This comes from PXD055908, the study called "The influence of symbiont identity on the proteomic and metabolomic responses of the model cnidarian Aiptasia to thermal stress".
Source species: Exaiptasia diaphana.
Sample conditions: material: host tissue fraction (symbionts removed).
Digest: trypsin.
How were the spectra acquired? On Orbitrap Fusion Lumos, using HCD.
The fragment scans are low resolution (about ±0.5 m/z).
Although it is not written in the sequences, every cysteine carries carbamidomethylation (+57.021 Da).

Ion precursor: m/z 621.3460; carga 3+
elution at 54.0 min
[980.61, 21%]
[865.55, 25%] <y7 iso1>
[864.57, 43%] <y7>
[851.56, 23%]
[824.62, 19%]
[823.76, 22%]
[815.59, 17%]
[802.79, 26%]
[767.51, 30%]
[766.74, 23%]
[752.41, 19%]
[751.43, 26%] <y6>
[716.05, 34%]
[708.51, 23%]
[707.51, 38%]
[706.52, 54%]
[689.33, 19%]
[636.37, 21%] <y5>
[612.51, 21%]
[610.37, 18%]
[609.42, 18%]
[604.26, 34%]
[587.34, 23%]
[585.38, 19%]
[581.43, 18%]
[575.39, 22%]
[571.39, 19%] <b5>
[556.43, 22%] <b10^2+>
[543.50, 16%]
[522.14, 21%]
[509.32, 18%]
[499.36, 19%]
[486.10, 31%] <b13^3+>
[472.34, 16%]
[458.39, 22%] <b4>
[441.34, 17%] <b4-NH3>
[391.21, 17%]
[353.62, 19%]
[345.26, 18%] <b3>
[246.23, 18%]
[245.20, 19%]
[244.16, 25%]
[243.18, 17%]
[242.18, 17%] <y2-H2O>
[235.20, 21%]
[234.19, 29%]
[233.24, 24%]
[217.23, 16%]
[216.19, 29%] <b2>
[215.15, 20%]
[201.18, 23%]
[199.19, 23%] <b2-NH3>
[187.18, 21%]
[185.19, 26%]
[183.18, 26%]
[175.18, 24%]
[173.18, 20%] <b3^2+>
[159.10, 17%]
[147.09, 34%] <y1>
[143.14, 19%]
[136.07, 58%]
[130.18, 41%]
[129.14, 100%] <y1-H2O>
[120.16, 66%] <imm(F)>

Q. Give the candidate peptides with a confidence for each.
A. SKELIKDAILDNDFLK
How sure: 99%

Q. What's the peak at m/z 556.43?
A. Ion b10^2+ is the peak at m/z 556.43: the first 10 residues (SKELIKDAIL), charge 2+.